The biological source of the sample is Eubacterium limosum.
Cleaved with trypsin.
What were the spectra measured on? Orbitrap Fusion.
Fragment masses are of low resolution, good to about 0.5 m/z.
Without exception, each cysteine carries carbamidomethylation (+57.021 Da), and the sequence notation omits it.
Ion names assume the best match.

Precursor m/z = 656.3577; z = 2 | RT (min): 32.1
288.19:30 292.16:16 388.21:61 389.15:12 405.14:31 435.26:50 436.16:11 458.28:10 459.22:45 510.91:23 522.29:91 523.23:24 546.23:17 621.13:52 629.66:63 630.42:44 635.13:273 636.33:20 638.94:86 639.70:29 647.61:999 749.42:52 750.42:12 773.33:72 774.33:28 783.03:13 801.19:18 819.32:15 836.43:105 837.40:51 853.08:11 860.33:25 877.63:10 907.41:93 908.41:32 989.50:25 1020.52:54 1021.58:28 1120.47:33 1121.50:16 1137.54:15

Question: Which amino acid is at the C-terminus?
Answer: Arginine (R)

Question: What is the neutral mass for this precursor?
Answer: That works out to 1310.701 Da: (m/z − 1.00728) × 2.

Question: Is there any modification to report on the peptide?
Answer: The answer is no.

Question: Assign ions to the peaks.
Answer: 288.19 is y2; 435.26 is y3; 522.29 is y4; 749.42 is y6; 836.43 is y7; 907.41 is y8; 1020.52 is y9; 510.91 is y9^2+; 405.14 is b3; 1137.54 is b10; 388.21 is b3-NH3; 459.22 is b4-NH3; 546.23 is b5-NH3; 773.33 is b7-NH3; 860.33 is b8-NH3; 1120.47 is b10-NH3; 647.61 is p-H2O^2+; 389.15 is b3-NH3 isotope; 436.16 is y3 isotope; 523.23 is y4 isotope; 750.42 is y6 isotope; 774.33 is b7-NH3 isotope; 837.40 is y7 isotope; 908.41 is y8 isotope; 1021.58 is y9 isotope; 1121.50 is b10-NH3 isotope

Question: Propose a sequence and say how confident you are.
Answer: QYLASNLSFIR (prob. 99%)